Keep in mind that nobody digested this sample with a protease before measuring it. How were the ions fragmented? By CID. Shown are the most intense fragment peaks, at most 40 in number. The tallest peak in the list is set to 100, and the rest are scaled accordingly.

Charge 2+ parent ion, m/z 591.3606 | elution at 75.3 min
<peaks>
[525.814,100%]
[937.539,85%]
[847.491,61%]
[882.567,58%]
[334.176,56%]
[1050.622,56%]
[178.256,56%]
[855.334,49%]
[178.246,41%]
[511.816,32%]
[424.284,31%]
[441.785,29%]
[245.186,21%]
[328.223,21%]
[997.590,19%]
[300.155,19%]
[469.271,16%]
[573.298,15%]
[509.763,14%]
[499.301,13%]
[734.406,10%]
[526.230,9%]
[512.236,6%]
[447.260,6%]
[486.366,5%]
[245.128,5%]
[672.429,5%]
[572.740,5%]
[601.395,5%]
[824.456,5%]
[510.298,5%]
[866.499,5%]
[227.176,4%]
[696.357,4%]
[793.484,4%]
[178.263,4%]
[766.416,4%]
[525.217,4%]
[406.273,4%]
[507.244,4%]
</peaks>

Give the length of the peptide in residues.
Residue count: 11.

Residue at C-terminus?
Leucine or isoleucine, L/I.

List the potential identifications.
ALDPLADKILI, probability 99%

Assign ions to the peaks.
227.176 -> y2-H2O, 245.186 -> y2, 300.155 -> b3, 441.785 -> y8++, 469.271 -> b9++, 486.366 -> y4, 499.301 -> y9++, 510.298 -> b5, 525.814 -> b10++, 601.395 -> y5, 672.429 -> y6, 696.357 -> b7, 824.456 -> b8, 882.567 -> y8, 937.539 -> b9, 997.590 -> y9, 1050.622 -> b10

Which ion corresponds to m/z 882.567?
The peak at m/z 882.567 comes from y8, that is, the last 8 residues (PLADKILI), charge 1+.

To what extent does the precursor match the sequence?
We calculate m/z 591.3606, so the error is -0.1 ppm.